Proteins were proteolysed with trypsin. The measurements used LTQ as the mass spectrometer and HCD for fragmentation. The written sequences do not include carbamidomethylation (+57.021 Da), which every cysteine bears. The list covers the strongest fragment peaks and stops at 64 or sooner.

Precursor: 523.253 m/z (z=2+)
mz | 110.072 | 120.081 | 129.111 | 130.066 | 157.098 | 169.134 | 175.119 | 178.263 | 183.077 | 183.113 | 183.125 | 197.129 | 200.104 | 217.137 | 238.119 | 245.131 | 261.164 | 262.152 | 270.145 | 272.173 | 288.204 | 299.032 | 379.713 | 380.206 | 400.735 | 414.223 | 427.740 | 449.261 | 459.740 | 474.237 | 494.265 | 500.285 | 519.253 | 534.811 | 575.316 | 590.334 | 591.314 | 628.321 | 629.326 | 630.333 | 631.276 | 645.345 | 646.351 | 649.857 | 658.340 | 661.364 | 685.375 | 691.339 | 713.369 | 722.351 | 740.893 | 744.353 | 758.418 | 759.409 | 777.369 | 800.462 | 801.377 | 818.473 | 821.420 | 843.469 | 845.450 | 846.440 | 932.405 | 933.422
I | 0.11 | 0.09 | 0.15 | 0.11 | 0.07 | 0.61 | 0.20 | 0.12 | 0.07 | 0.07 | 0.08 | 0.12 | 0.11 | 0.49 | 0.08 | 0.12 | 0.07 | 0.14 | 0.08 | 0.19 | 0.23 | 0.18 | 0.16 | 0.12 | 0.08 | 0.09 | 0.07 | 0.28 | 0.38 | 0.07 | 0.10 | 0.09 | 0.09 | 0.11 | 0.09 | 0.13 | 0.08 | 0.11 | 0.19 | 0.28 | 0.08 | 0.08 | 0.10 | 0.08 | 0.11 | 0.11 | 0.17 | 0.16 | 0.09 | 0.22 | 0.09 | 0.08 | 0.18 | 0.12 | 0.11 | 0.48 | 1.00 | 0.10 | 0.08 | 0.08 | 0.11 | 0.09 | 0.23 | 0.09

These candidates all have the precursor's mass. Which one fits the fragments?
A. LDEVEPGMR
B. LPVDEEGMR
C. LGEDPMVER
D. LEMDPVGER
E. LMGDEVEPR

LMGDEVEPR, labeled E. b and y ion matches: 2 for A, 2 for B, 2 for C, 2 for D and 7 for E.

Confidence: 99%
Matched peaks: 801.377 is y(7), 217.137 is a(2), 175.119 is y(1), 272.173 is y(2), 629.326 is y(5), 245.131 is b(2), 500.285 is y(4), 744.353 is y(6)